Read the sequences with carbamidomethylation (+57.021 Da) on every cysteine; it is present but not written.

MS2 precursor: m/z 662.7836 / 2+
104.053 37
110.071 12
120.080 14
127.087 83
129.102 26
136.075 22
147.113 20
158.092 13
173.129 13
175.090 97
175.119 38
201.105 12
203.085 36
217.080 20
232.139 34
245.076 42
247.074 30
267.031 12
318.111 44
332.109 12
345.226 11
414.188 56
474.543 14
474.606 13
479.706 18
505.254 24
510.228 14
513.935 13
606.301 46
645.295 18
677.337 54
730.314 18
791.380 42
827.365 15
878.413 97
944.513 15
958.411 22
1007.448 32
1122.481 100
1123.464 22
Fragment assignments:
y1+	175.119
y3+	345.226
y4+	505.254
y5+	606.301
y6+	677.337
y7+	791.380
y8+	878.413
y9+	1007.448
y10+	1122.481
b2+	203.085
b3+	318.111
y1-NH3+	158.092
a2+	175.090
int(ES)	217.080
int(DE)	245.076
int(MD)	247.074
int(DES)	332.109
imm M	104.053
Best candidate: AMDESNATCGLR
Probability: 0.99
Formula: C50H85N17O21S2
Precursor error: -1.6 ppm
Intensity explained: 61%
Cleavages seen: 9 of 11
From protein: Fructose-bisphosphate aldolase (AXG93_4542s1060, A0A176W271)
Protein's organism: Marchantia polymorpha
Cleavage: one end was not made by the enzyme

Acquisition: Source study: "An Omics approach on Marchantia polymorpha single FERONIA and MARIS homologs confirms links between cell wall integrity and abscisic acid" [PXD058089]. The sample was obtained from Marchantia polymorpha. Sample details: run type: fraction series; material: thallus with rhizoids; pooled conditions: Tak-1, Tak-2, Mpfer-1, Mpmri-1; extract: strong cation exchange fractionation; fraction: SCX fraction 6. Cleavage enzyme: trypsin. Data were collected with HCD fragmentation on Q Exactive Plus.